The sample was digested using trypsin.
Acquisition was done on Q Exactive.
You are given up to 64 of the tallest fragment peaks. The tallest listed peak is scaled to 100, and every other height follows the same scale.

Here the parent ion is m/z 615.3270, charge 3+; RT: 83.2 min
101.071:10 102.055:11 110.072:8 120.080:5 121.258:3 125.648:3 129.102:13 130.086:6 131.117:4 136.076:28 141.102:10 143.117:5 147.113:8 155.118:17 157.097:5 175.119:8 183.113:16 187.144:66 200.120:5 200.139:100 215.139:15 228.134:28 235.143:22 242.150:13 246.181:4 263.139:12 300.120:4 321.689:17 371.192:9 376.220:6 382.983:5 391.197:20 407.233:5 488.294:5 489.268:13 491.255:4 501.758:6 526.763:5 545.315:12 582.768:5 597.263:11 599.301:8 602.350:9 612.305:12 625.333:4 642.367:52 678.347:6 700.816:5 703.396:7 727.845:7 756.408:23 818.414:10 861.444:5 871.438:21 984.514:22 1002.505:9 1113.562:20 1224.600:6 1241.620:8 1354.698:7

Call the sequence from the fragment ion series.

Converting the precursor at m/z 615.3270 (3+) to neutral mass gives 1842.959 Da.

y ions in order from the C-terminus, measured from water plus a proton (19.018):
y1 175.119: +156.101 = R
y 488.294: +313.175 = an open gap
y 545.315: +57.021 = G
y 642.367: +97.052 = P
y 756.408: +114.041 = N
y 871.438: +115.030 = D
y 984.514: +113.076 = L/I
y 1113.562: +129.048 = E
y 1241.620: +128.058 = Q
y 1354.698: +113.078 = L/I
Mass difference, last y ion to MH+: 489.27 = an open gap

b ions: N-terminus first, starting mass one proton (1.007):
b2 228.134: +227.127 = maybe A + R, or L/I + N, or Q + V; order not shown
b3 391.197: +163.063 = Y

From b 391.197, y 1354.698 and the neutral mass: 99.08 = V

Putting the steps together: <gap 227.127>YVLQELDNPG<gap 313.175>R. This is not a full sequence. Mass does not tell L from I, so L stands for either.

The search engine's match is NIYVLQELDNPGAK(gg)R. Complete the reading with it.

Gap 227.127 -> NI (227.127)
Gap 313.175 -> AK(gg) (313.175)
The peptide's calculated mass is 1842.959 Da.

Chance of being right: 99%
Annotation:
  200.139 a2
  642.367 y5
  228.134 b2
  136.076 immonium Y
  756.408 y6
  984.514 y8
  235.143 int YV-CO
  871.438 y7
  1113.562 y9
  391.197 b3
  321.689 y5++
  242.150 int LQ
  612.305 y10-H2O++
  545.315 y4
  263.139 int YV
  102.055 immonium E
  101.071 immonium Q
  371.192 int LQE
  175.119 y1
  1241.620 y10
  1354.698 y11
  1224.600 y10-NH3
  376.220 int IYV
  488.294 y3